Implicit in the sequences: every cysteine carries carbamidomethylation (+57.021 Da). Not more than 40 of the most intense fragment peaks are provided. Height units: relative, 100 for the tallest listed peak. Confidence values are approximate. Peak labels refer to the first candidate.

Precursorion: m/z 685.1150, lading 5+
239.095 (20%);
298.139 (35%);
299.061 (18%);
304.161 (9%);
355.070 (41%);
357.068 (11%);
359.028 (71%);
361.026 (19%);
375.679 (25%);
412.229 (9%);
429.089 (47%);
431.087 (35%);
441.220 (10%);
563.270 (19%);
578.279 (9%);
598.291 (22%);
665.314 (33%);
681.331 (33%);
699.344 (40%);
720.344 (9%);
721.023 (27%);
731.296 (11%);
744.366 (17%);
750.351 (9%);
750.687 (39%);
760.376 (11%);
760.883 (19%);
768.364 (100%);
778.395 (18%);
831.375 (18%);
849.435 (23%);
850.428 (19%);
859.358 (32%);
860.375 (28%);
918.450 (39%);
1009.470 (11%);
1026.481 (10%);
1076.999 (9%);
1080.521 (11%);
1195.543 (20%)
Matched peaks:
304.16,y2 +ER
441.22,y3 +H
578.28,y4 +H
665.31,y5 +S
778.40,y6 +L
849.44,y7 +A
1009.47,y8 +C
1195.54,y9 +W
760.38,y12++ +PVK
1026.48,y16++
1077.00,y17++ +T
750.69,y18+++ +P
298.14,internal-PEA
760.88,y12++ isotope
Shortlist:
1) (+43.01)-N(+0.98)LREGTCPEAPTDECKPVKWCALSHHER - very likely, 85%
2) (+43.01)-NLREGTCPEAPTDECKPVKWCALSHHER via the M+1 peak - long shot, 5%
PTMs: carbamylation on the N-terminus and deamidation on N1; Molecular formula: C142H221N45O48S3; Theoretical neutral mass: 3420.5398 Da; Precursor error: -0.3 ppm; Backbone bonds with an ion: 12 of 27; Protein match: Serotransferrin (TF, P02787); Position in protein: 344-371; Species: Homo sapiens; Neutral mass: 3420.539 Da; Residues whose order the peaks leave open: N1-A10, D13-K16, P17-K19, E27-R28

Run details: Organism: Homo sapiens. The sample: strain: primary adipose-derived stem cells; medium: StemPro E8 serum- and albumin-free medium; time: 24 h preconditioning; method: nanoUPLC C18 reversed phase, Q Exactive Plus, positive mode, label-free. Enzyme: trypsin. The fragments were produced by HCD.